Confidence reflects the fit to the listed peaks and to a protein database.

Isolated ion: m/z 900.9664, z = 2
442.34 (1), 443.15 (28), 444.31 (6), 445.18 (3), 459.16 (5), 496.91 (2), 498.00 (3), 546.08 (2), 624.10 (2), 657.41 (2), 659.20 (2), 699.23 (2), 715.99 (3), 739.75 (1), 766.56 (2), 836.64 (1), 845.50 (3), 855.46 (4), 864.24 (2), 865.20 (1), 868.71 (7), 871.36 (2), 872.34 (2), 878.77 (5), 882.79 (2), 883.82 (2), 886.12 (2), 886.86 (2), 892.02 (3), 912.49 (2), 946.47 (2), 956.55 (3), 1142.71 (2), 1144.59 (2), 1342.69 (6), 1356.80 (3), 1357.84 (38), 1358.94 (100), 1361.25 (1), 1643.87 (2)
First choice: [TMT6plex]-GGDSIGETPTPGASK[Acetyl]R
Conf.: 0.90
Chemical formula: C72[13C]4H126N21[15N]O28
Calculated monoisotopic mass: 1799.9216 Da
Precursor mass error: -1.9 ppm
Explained intensity: 13%
Cleavages seen: 5 of 15
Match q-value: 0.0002
Protein match: Splicing factor 3B subunit 1 (SF3B1, O75533)
Residues: 319-334
Stretches of unproven order: G1-D3, S4-I5, G6-E7, P9-T10, P11-R16
Ion assignments: y6 657.41 | y8 855.46 | y9 956.55 | y11 1142.71 | y13 1342.69 | b3 459.16 | b7 845.50 | b8 946.47 | b10 1144.59 | precursor-H2O^2+ 892.02

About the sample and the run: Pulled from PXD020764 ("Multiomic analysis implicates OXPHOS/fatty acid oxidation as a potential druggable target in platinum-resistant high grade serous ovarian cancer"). Sample species: Homo sapiens. Conditions of this sample: material: cells; health: high grade serous ovarian cancer; extract: acetyl-lysine peptide enrichment (acetylome); multiplexed conditions: cell line pairs (platinum-sensitive and resistant), carboplatin 8 h, 24 h or vehicle, plus bridge channel. Proteolytic enzyme: trypsin. Acquired on Orbitrap Fusion with CID. Low-resolution MS/MS; allow 0.5 m/z on fragment masses.